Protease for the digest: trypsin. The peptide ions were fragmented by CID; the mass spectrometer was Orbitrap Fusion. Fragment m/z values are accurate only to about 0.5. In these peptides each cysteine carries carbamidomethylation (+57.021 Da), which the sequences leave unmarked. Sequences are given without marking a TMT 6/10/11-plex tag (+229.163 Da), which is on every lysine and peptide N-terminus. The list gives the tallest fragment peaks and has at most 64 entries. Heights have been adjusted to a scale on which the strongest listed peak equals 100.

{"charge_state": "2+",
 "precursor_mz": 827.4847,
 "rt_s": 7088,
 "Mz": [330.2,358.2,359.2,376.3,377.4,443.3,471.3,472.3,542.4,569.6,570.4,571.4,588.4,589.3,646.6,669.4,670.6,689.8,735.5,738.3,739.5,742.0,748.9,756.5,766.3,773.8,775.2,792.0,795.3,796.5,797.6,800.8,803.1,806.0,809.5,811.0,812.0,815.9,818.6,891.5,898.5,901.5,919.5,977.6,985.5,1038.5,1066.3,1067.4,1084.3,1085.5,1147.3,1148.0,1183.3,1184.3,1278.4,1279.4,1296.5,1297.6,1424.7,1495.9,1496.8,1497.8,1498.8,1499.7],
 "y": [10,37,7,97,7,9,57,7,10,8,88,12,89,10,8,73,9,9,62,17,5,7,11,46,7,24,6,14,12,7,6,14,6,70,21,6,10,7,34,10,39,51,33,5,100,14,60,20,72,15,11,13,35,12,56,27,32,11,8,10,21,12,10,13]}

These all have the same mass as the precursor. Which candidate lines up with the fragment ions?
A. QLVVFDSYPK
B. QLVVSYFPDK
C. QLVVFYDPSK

Result: B, QLVVSYFPDK. Matched fragment ions of the b and y series: 11 for A, 17 for B and 11 for C.

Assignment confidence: near certain
Peak labels: 330.2 a1 | 358.2 b1 | 376.3 y1 | 377.4 y1 13C | 443.3 a2 | 471.3 b2 | 472.3 b2 13C | 542.4 a3 | 570.4 b3 | 588.4 y3 | 589.3 y3 13C | 669.4 b4 | 735.5 y4 | 756.5 b5 | 818.6 precursor-H2O++ | 898.5 y5 | 901.5 b6-H2O | 919.5 b6 | 985.5 y6